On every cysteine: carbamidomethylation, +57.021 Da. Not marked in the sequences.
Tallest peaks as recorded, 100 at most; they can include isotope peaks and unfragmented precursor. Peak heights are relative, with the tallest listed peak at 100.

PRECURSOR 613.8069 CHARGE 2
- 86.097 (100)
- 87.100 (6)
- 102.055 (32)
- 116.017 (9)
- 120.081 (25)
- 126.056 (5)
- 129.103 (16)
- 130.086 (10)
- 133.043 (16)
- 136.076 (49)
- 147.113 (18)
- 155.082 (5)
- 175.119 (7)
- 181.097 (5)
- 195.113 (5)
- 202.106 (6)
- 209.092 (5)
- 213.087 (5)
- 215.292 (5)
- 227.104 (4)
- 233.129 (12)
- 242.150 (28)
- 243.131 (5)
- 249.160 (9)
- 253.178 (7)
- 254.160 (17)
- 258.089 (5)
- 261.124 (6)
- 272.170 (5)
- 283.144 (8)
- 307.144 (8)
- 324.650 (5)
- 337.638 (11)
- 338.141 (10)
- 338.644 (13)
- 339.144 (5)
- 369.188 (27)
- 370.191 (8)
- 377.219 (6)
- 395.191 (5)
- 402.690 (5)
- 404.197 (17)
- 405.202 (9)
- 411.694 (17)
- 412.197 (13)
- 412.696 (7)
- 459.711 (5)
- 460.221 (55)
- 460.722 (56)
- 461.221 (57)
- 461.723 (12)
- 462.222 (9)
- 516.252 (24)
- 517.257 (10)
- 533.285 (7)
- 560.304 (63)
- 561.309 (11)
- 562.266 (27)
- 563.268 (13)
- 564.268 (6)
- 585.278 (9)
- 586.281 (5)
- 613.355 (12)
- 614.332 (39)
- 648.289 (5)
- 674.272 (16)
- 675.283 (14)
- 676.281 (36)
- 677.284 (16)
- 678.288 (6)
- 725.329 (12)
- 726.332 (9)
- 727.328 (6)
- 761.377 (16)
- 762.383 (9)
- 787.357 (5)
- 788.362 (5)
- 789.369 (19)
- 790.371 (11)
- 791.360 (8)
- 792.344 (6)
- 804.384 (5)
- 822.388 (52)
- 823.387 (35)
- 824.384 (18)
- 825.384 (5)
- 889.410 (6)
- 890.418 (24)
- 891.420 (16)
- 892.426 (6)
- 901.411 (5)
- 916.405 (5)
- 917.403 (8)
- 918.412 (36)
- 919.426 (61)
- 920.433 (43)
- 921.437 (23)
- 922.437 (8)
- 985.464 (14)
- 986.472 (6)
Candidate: AGLYFDPSQTK
Chance of being right: 99%
Modifications: none
Backbone bonds with an ion: 3 of 10
Source protein: Uncharacterized protein (Esi_0139_0070, D7FK21)
Protein positions: 511-521
Protein's organism: Ectocarpus siliculosus
Residues the ladder does not order: A1-L3, Y4-D6, P7-T10
What each peak is:
mz,ion
86.097,imm(L/I)
87.100,imm(L/I) 13C
120.081,imm(F)
129.103,y1-H2O
130.086,y1-NH3
136.076,imm(Y)
147.113,y1
242.150,b3
560.304,y5
561.309,y5 13C
804.384,y7-H2O
985.464,y8
986.472,y8 13C

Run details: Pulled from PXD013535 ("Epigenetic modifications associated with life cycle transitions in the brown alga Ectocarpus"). Sampled organism(s): Ectocarpus siliculosus. Sample details: strain: Ec32; material: histones from isolated nuclei; extract: acid-extracted histones, SDS-PAGE gel band, protease digest. Proteolytic enzyme: trypsin. Setup: Q Exactive HF-X, HCD.